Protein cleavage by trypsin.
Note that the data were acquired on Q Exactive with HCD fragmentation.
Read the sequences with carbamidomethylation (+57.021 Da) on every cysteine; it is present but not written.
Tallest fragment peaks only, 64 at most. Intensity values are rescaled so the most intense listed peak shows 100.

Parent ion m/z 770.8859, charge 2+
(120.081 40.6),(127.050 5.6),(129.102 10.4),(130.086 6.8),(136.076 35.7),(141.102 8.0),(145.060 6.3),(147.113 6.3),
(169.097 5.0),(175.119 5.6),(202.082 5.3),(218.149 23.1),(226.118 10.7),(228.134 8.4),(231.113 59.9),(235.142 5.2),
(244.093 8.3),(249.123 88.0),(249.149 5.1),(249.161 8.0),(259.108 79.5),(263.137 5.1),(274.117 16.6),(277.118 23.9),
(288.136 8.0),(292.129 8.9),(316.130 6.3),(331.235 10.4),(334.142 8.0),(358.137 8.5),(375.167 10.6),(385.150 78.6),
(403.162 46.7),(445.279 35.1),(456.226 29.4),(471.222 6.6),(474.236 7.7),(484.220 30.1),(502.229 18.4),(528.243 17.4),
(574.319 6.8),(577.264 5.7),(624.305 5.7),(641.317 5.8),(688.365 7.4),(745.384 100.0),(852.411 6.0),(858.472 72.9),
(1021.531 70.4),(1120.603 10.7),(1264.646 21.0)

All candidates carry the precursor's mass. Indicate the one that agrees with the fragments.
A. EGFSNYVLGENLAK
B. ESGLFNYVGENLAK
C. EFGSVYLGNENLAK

(C)
How many b and y ions does each candidate match? 7 for A, 5 for B and 13 for C.

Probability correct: 99%
Labelled peaks: immonium F at 120.081; internal GS-H2O at 127.050; y1-H2O at 129.102; y1-NH3 at 130.086; immonium Y at 136.076; internal GS at 145.060; y1 at 147.113; y2 at 218.149; internal NL at 228.134; internal NE at 244.093; a2 at 249.123; b2-H2O at 259.108; internal FGS-H2O at 274.117; b2 at 277.118; internal FGS at 292.129; b3-H2O at 316.130; y3 at 331.235; b3 at 334.142; internal NEN at 358.137; b4-H2O at 403.162; y4 at 445.279; internal NENL at 471.222; b5-H2O at 502.229; y5 at 574.319; y6 at 688.365; y7 at 745.384; y8 at 858.472; y9 at 1021.531; y10 at 1120.603; y12 at 1264.646